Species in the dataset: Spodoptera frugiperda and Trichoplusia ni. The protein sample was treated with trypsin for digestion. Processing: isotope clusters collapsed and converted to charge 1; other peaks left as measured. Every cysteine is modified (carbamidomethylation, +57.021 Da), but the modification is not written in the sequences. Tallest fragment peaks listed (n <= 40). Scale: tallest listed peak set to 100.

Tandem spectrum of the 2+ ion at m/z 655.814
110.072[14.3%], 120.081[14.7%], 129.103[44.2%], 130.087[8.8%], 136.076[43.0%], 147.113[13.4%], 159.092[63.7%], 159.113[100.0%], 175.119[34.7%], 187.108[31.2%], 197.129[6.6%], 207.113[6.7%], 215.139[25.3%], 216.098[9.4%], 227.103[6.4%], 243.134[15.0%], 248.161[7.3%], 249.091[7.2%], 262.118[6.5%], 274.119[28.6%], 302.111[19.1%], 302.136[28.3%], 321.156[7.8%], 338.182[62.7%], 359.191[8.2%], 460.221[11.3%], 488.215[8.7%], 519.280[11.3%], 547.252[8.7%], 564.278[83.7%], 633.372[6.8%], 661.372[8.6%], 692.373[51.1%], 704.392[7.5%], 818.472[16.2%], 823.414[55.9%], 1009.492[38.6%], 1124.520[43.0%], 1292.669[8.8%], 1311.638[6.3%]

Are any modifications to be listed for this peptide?
No.

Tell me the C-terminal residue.
R, that is, arginine.

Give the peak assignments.
175.119 = y1 +R, 338.182 = y2 +Y, 564.278 = y4 +PE, 692.373 = y5 +K, 823.414 = y6 +M, 1009.492 = y7 +W, 1124.520 = y8 +D, 187.108 = b2 +SV, 302.136 = b3 +D, 488.215 = b4 +W, 321.156 = y2-NH3, 547.252 = y4-NH3, 159.113 = a2, 460.221 = a4, 227.103 = internal-PE, 274.119 = internal-DW-CO, 302.111 = internal-DW, 136.076 = Y immonium, 159.092 = W immonium

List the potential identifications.
SVDWMKPEYR
Estimated probability: 99%
Other candidates: none close